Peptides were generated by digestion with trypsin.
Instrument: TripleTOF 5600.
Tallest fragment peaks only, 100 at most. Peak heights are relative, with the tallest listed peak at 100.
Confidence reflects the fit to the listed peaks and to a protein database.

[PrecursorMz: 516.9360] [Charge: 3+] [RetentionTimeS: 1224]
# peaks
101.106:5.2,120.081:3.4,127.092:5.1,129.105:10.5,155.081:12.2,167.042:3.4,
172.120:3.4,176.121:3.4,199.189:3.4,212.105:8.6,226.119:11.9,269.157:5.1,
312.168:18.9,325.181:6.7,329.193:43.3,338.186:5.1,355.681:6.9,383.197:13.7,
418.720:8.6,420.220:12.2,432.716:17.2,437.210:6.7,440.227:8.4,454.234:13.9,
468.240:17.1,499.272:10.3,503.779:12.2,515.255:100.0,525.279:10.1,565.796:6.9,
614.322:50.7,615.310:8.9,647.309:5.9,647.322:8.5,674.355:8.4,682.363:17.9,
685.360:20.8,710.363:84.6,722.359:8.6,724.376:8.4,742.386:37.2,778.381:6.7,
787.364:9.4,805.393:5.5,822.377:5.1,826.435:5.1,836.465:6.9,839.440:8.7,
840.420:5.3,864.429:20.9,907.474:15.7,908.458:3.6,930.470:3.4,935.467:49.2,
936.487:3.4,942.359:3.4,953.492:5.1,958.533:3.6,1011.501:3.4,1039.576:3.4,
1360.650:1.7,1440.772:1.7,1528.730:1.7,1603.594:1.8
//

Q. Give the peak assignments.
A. 329.193 is y3 +PGR | 515.255 is y5 +GE | 614.322 is y6 +V | 685.360 is y7 +A | 742.386 is y8 +G | 839.440 is y9 +P | 420.220 is y9 2+ | 953.492 is y11 +GG | 499.272 is b5 | 710.363 is b8 +PGG | 355.681 is b8 2+ | 864.429 is b10 +PG | 432.716 is b10 2+ | 935.467 is b11 +A | 468.240 is b11 2+ | 312.168 is y3-NH3 | 440.227 is y4-H2O | 724.376 is y8-H2O | 682.363 is a8 | 907.474 is a11 | 155.081 is internal-PG | 212.105 is internal-PGG | 226.119 is internal-PGA

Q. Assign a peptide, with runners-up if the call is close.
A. GDRGLPGGPGAVGEPGR
Estimated probability: 0.99
Alternative assignments: none found

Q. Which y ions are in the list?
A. y3, y5, y6, y7, y8, y9 and y11.

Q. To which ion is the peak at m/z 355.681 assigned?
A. m/z 355.681 is assigned as b8 2+, that is, the first 8 residues (GDRGLPGG), charge 2+.

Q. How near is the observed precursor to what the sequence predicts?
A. Calculated m/z: 516.9341; error: +3.7 ppm.